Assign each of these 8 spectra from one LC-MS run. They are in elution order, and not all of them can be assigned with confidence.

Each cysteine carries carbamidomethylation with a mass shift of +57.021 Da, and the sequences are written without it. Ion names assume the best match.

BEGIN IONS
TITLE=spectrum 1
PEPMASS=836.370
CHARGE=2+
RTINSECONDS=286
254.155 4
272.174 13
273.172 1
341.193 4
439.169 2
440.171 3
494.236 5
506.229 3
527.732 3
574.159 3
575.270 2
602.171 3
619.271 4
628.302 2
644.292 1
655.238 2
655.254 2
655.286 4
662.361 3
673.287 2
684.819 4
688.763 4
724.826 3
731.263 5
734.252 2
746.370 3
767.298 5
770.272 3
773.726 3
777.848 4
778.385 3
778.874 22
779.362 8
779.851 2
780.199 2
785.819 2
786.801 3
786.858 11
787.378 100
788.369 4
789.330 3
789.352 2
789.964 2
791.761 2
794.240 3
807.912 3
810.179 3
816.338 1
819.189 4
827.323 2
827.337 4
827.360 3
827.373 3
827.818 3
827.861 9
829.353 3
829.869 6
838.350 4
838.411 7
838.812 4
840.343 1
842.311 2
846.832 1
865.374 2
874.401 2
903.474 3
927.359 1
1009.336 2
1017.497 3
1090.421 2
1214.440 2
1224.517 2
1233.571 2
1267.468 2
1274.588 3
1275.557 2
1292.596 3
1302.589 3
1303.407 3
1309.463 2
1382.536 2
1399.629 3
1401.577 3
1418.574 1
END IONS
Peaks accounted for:
y2+ 272.174
b3+ 341.193
y3+ 439.169
y5+ 655.238
y6+ 770.272
parent-H3PO4++ 787.378
parent-H2O++ 827.360
parent-NH3++ 827.861
b10+ 1017.497
b12+ 1233.571
b13-H3PO4+ 1302.589
y13+ 1418.574
Match: RPSSSASTKDSES(ph)PR
Estimated confidence: 0.95
Other contenders: none
Bonds covered: 6 of 14 | Organism: Homo sapiens | Residues whose order the peaks leave open: R1-P2, S4-K9, S11-E12, P14-R15

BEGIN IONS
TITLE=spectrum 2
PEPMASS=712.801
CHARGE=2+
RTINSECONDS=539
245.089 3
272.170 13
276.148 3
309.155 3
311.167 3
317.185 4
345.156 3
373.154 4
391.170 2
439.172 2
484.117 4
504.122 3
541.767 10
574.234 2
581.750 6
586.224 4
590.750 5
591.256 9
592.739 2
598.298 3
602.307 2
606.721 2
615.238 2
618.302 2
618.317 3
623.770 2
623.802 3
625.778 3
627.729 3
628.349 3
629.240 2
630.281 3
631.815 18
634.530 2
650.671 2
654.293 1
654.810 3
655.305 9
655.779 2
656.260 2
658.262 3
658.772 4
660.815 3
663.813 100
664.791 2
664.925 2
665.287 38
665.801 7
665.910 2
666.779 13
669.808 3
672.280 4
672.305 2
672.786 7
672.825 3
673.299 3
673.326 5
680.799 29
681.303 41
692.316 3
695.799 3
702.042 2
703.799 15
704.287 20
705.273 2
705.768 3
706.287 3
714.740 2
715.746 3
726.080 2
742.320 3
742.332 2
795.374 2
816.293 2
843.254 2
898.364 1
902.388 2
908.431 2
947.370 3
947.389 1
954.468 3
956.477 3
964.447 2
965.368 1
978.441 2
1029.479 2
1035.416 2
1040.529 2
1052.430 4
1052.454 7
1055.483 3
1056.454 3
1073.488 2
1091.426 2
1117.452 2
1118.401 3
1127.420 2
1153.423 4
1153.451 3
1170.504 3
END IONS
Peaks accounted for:
y2+ 272.170
b3-CH4SO+ 309.155
a3+ 345.156
b3+ 373.154
y6++ 391.170
y3+ 439.172
y10-H3PO4++ 541.767
y10-H2O++ 581.750
y10++ 590.750
y11-H2O++ 630.281
parent-H3PO4++ 663.813
parent-CH4SO++ 680.799
parent-CH4SO++ isotope 681.303
parent-H2O++ 703.799
parent-NH3++ 704.287
y9-H3PO4+ 954.468
y9-NH3+ 1035.416
y9+ 1052.454
b10+ 1153.423
Match: M(ox)PQPSSGRES(ph)PR
Estimated confidence: 0.85
Other contenders: other 0.15
Bonds covered: 5 of 11 | Organism: Homo sapiens | Residues whose order the peaks leave open: M1-P2, P4-S6, G7-E9, P11-R12

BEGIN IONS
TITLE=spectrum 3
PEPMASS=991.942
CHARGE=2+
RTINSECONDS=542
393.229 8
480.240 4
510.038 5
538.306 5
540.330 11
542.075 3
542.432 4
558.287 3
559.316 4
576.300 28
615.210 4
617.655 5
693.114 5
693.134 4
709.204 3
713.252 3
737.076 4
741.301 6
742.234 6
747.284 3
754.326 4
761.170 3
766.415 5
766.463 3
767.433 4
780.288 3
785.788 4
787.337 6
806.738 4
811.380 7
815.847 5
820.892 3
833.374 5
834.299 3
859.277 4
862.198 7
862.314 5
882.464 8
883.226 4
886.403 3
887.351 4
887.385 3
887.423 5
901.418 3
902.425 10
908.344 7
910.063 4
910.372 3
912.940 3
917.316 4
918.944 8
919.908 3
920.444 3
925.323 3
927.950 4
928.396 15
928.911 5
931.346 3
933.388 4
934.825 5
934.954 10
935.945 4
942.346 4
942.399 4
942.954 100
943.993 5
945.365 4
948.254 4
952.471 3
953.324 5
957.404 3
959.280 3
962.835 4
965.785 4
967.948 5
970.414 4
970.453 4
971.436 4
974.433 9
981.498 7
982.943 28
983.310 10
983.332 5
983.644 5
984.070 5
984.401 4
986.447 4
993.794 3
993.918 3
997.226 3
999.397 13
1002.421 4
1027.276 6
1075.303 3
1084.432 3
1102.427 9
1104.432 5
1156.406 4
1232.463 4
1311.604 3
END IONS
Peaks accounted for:
b4+ 540.330
y6-H2O+ 558.287
y6+ 576.300
b15-H2O++ 787.337
b16-H2O++ 815.847
y9+ 887.351
b18-NH3++ 910.372
parent-H3PO4++ 942.954
parent-H2O++ 982.943
y12-H2O+ 1084.432
y12+ 1102.427
Match: RVQRPEDASGGSS(ph)PSGTSK
Estimated confidence: 0.50
Other contenders: RVQRPEDASGGS(ph)SPSGTSK 0.05; other 0.45

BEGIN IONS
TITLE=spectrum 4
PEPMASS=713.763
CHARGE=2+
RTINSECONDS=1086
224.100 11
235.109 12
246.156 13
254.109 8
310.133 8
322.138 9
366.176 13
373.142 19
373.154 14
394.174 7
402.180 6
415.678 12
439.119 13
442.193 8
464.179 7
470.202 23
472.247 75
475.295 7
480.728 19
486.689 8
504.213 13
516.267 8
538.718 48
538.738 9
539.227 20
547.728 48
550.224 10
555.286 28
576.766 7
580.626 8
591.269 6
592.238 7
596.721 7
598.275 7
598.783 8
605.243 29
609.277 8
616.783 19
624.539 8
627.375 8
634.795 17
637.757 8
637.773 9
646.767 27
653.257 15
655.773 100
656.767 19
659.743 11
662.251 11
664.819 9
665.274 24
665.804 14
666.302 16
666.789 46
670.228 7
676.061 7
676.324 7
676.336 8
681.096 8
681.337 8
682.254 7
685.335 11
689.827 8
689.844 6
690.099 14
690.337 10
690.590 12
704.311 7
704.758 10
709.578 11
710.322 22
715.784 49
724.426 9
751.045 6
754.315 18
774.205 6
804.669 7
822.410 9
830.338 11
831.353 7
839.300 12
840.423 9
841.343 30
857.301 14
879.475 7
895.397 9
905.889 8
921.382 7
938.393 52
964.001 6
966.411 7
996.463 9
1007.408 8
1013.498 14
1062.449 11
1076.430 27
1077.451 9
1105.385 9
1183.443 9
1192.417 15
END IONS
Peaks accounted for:
b2+ 235.109
y2+ 246.156
b3+ 322.138
internal-SS(ph)PS 439.119
y4+ 472.247
y9-H3PO4++ 504.213
y10-H3PO4++ 547.728
y5-H3PO4+ 555.286
y10++ 596.721
y5+ 653.257
parent-H2O++ 704.758
y6+ 754.315
y8-H3PO4+ 840.423
y7+ 841.343
b8-H3PO4+ 857.301
y8-NH3+ 921.382
y8+ 938.393
y9-H3PO4+ 1007.408
y9+ 1105.385
y10+ 1192.417
Match: AYSS(ph)PSTT(ph)PEAR
Estimated confidence: 0.98
Other contenders: none
Bonds covered: 8 of 11 | Organism: Homo sapiens | Residues whose order the peaks leave open: A1-Y2, P9-E10, A11-R12

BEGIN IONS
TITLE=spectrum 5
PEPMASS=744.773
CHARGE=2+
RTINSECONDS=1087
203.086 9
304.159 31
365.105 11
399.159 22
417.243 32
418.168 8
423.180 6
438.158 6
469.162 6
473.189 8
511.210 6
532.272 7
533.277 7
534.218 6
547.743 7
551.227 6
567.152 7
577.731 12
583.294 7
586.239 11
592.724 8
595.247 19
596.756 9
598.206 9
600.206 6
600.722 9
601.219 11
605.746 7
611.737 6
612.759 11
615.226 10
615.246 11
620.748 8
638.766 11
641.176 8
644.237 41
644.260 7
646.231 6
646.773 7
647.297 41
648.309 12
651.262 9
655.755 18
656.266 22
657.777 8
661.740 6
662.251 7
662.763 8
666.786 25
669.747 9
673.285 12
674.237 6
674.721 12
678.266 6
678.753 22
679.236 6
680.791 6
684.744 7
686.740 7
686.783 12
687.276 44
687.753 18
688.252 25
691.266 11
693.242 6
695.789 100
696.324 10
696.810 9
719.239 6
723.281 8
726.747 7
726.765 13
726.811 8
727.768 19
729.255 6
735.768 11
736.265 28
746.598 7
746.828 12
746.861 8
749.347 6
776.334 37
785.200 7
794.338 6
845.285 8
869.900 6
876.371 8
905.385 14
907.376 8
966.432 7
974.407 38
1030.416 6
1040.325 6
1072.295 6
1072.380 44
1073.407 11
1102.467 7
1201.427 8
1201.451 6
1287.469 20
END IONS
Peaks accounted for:
y2+ 304.159
b4-H2O+ 399.159
y3+ 417.243
internal-EDDI 473.189
y4+ 532.272
y10-H3PO4++ 595.247
y9++ 600.722
y9++ isotope 601.219
y11-H3PO4++ 638.766
y10++ 644.237
y5+ 647.297
y11-H2O++ 678.753
y11-NH3++ 679.236
y11++ 687.753
y11++ isotope 688.252
parent-H3PO4++ 695.789
parent-H2O++ 735.768
parent-NH3++ 736.265
y6+ 776.334
y7+ 905.385
y8-H3PO4+ 974.407
b9+ 1072.295
y8+ 1072.380
y9-H3PO4+ 1102.467
y10+ 1287.469
Match: NSSQS(ph)EEDDIER
Estimated confidence: 0.99
Other contenders: none
Bonds covered: 10 of 11 | Organism: Homo sapiens | Residues whose order the peaks leave open: E11-R12

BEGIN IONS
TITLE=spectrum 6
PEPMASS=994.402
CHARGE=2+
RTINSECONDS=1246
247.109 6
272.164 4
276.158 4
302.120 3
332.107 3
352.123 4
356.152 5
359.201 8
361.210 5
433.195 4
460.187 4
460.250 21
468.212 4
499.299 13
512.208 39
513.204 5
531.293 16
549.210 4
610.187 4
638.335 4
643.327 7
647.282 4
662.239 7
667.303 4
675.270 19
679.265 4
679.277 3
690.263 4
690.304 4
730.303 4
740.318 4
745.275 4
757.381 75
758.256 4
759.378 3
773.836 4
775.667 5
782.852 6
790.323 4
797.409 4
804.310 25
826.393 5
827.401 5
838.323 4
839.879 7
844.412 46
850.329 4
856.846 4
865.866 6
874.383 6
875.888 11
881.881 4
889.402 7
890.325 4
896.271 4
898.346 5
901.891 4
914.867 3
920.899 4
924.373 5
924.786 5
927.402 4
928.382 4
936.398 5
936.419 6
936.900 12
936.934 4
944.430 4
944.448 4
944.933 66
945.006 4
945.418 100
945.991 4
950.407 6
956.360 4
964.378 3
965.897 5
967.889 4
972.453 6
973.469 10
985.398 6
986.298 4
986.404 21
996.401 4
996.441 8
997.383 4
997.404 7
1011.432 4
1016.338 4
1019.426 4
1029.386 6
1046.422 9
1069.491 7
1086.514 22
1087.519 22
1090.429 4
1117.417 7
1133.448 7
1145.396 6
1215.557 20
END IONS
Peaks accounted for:
y3+ 359.201
y4+ 460.250
b6-H3PO4+ 512.208
y5+ 531.293
b6+ 610.187
b7-H3PO4+ 675.270
y7+ 757.381
y14-NH3++ 773.836
b8-H3PO4+ 804.310
y8-H2O+ 826.393
y8-H2O+ isotope 827.401
y15++ 839.879
y8+ 844.412
y16-H3PO4++ 874.383
parent-H3PO4++ 945.418
parent-H2O++ 985.398
b9+ 1016.338
b10-H3PO4+ 1046.422
y10-NH3+ 1069.491
y10+ 1086.514
y10+ isotope 1087.519
b11-H3PO4+ 1133.448
y11+ 1215.557
Match: AAS(ph)DGQYENQSPEATSPR
Estimated confidence: 0.99
Other contenders: none
Bonds covered: 10 of 17 | Organism: Homo sapiens | Residues whose order the peaks leave open: A1-S3, D4-Q6, P12-E13, S16-R18

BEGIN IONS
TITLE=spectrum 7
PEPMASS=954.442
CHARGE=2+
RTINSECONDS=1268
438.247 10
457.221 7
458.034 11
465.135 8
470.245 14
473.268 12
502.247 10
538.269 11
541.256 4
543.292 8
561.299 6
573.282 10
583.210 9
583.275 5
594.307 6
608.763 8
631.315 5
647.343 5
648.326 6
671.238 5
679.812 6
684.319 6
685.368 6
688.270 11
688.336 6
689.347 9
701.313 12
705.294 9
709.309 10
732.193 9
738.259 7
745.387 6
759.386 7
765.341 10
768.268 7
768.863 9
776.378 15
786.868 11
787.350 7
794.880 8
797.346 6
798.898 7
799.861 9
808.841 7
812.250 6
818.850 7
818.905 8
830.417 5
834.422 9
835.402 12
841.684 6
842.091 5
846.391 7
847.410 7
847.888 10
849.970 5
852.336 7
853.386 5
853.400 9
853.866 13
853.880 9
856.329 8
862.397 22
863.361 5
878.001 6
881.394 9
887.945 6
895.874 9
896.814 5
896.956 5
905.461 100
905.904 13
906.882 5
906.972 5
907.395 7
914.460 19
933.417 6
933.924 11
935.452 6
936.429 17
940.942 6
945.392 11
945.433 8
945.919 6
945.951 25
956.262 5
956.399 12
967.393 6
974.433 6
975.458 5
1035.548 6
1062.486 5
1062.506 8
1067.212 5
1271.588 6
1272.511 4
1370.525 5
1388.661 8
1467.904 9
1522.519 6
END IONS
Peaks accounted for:
y5+ 473.268
b5-H3PO4+ 538.269
y7+ 647.343
b13-H2O++ 709.309
y8+ 776.378
b15-NH3++ 808.841
b7+ 846.391
y9+ 847.410
y16-H2O++ 853.400
y16-NH3++ 853.880
y16++ 862.397
b17++ 881.394
parent-H3PO4++ 905.461
parent-H2O++ 945.433
parent-NH3++ 945.919
b8+ 974.433
y11+ 1062.506
Match: SPQRS(ph)PLQSAESSPTAGK
Estimated confidence: 0.60
Other contenders: S(ph)PQRSPLQSAESSPTAGK 0.40
Organism: Homo sapiens

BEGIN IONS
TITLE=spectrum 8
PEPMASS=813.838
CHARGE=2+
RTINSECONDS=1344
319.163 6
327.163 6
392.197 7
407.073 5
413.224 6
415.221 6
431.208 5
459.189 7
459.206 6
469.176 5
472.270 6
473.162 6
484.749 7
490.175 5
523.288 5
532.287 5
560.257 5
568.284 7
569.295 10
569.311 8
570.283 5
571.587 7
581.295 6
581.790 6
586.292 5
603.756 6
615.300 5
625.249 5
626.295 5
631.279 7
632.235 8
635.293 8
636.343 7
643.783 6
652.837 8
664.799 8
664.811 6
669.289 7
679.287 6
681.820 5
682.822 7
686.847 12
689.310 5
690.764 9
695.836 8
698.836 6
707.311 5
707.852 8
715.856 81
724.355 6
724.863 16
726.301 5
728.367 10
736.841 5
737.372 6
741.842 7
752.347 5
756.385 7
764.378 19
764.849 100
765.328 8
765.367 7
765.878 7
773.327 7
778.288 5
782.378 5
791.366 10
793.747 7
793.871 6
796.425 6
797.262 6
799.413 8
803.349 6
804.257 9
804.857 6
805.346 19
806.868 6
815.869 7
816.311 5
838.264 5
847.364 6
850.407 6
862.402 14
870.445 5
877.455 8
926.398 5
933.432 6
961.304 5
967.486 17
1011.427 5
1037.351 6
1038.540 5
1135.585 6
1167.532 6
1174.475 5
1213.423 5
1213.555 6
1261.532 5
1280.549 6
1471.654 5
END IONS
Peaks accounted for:
b5+ 569.311
y11-H3PO4++ 664.799
y5+ 679.287
parent-H3PO4++ 764.849
b8-H3PO4+ 850.407
y7+ 961.304
Match: SIPRDPS(ph)DLS(ph)HSR
Estimated confidence: 0.60
Other contenders: SIPRDPS(ph)DLSHS(ph)R 0.25; other 0.15
Organism: Homo sapiens

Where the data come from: Origin (species): Homo sapiens. Digest: trypsin. Spectra were acquired on autoflex.